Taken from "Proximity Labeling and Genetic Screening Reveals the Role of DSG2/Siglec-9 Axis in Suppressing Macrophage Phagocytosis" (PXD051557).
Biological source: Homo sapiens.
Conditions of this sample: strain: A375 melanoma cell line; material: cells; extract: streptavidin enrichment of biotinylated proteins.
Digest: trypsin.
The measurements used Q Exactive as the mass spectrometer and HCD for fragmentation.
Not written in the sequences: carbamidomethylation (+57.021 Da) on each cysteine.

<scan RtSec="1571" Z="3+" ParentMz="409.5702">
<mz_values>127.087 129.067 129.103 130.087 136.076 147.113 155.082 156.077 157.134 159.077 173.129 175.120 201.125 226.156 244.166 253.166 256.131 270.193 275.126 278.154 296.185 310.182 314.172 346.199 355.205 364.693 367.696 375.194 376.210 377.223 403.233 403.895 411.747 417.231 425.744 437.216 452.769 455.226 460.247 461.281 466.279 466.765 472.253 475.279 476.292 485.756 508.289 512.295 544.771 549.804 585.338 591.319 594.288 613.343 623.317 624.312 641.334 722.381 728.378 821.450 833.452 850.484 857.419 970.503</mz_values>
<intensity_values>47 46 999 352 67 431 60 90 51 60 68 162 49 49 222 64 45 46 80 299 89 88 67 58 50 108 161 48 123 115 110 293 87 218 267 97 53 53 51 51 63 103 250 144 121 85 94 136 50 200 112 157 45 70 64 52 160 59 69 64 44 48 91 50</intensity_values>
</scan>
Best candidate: KKIEHDVVMK (confident, 99%)
Mods: none; Molecular formula: C54H95N15O15S; Mass error: +2.8 ppm; Explained intensity: 61%; Cleavages seen: 9 of 9; Taxon: Homo sapiens; Measured neutral mass: 1225.689 Da
Explained peaks:
129.103	b2++
130.087	y1-NH3
147.113	y1
278.154	y2
310.182	b5-NH3++
314.172	internal DVV
364.693	y6++
367.696	b6-NH3++
376.210	b6++
377.223	y3
403.895	p-NH3+++
417.231	b7-NH3++
425.744	b7++
466.765	b8-NH3++
475.279	b8++
476.292	y4
485.756	y8++
508.289	internal KIEH
549.804	y9++
591.319	y5
728.378	y6
833.452	b7-NH3
850.484	b7
857.419	y7
970.503	y8